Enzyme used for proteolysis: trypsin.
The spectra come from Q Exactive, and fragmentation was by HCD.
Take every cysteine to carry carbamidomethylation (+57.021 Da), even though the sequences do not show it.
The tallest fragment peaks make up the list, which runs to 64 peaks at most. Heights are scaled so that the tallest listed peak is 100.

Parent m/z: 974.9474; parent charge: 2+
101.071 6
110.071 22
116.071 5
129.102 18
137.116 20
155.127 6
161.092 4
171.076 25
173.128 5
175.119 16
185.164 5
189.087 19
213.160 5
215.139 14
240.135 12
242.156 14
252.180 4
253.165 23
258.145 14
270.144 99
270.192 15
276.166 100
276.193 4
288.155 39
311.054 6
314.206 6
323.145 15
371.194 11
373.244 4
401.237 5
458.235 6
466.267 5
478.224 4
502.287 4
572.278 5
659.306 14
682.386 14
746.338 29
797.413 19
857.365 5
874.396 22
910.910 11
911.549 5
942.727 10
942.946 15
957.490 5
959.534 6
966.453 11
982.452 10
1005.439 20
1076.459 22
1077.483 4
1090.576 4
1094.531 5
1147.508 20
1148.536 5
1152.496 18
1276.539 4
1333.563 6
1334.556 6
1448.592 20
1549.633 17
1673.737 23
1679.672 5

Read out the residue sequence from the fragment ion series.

Precursor m/z 974.9474, charge 2+, neutral mass 1947.880 Da.

y ladder from the C-terminus, baseline water + proton = 19.018:
y1 155.127: +136.109 = K(+8.01)
y2 242.156: +87.029 = S
y3 371.194: +129.038 = E
y4 458.235: +87.041 = S
y5 572.278: +114.043 = N
y6 659.306: +87.028 = S
y7 746.338: +87.032 = S
y8 874.396: +128.058 = Q
y9 1005.439: +131.043 = M
y10 1076.459: +71.020 = A
y11 1147.508: +71.049 = A
y12 1276.539: +129.031 = E
y13 1333.563: +57.024 = G
How far from the last y ion to MH+? 615.32 = a stretch that the mass alone does not identify

b series (read from the N-terminus; start 1.007, a proton):
b2 189.087: +188.080 = a gap (could be G + M, or S + T, in either order)
b3 288.155: +99.068 = V
b4 401.237: +113.082 = L/I
b5 502.287: +101.050 = T

The complement of y 1333.563 lies 114.04 from b 502.287: N

Sequence with mass gaps: [188.080]VLTNGEAAMQSSNSESK[Label:13C(6)15N(2)]. Each L may be isoleucine.

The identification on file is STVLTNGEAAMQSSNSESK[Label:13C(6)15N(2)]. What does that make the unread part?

188.080 Da is ST, whose residues add up to 188.080.
The peptide's calculated mass is 1947.893 Da.

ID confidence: 90%
Fragment ions: 155.127 = y1, 242.156 = y2, 371.194 = y3, 458.235 = y4, 572.278 = y5, 659.306 = y6, 746.338 = y7, 874.396 = y8, 1005.439 = y9, 1076.459 = y10, 1147.508 = y11, 1276.539 = y12, 1333.563 = y13, 189.087 = b2, 288.155 = b3, 401.237 = b4, 502.287 = b5, 137.116 = y1-H2O, 857.365 = y8-NH3, 171.076 = b2-H2O, 270.144 = b3-H2O, 161.092 = a2, 373.244 = a4, 966.453 = precursor-NH3++, 185.164 = VL-CO internal, 213.160 = VL internal, 215.139 = LT internal, 314.206 = TVL internal, 101.071 = immonium Q, 1334.556 = y13 13C